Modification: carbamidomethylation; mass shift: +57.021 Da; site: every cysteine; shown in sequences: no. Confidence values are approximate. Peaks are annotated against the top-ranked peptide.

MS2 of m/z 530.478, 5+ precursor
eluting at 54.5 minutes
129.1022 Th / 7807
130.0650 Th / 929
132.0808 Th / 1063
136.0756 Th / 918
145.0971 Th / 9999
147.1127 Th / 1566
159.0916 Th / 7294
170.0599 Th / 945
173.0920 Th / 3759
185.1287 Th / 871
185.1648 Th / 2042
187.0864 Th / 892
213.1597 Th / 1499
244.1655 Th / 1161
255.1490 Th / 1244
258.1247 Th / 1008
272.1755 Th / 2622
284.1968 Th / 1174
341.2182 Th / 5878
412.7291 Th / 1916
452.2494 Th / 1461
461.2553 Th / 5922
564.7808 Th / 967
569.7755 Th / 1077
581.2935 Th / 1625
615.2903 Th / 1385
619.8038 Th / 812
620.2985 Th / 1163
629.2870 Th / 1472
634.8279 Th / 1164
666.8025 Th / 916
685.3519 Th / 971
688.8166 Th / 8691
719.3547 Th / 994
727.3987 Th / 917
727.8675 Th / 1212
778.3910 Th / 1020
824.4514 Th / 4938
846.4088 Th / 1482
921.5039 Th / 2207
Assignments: a2 = 145.0971 | y1-18 = 129.1022 | imm W = 159.0916 | y8^2 = 461.2553 | y3 = 341.2182 | y7 = 824.4514 | b2 = 173.0920 | y8 = 921.5039 | y7^2 = 412.7291 | PPEEK internal = 581.2935 | y1 = 147.1127 | y8-18^2 = 452.2494 | y2 = 244.1655 | AW internal = 258.1247 | y6 = 727.3987
Ranked matches:
1. TAWLQGAGPHRPAPGETPPEEKPPK 90%
Formula: C119H182N34O35
Cleavages seen: 7 of 24
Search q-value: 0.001
Taxon: Bos taurus
Observed mass: 2647.354 Da

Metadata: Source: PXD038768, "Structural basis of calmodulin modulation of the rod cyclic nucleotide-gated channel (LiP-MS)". Species sampled: Bos taurus. Recorded for this sample: material: rod outer segment membranes. enzyme=trypsin. MS2 spectra: HCD, acquired on Orbitrap Exploris 480.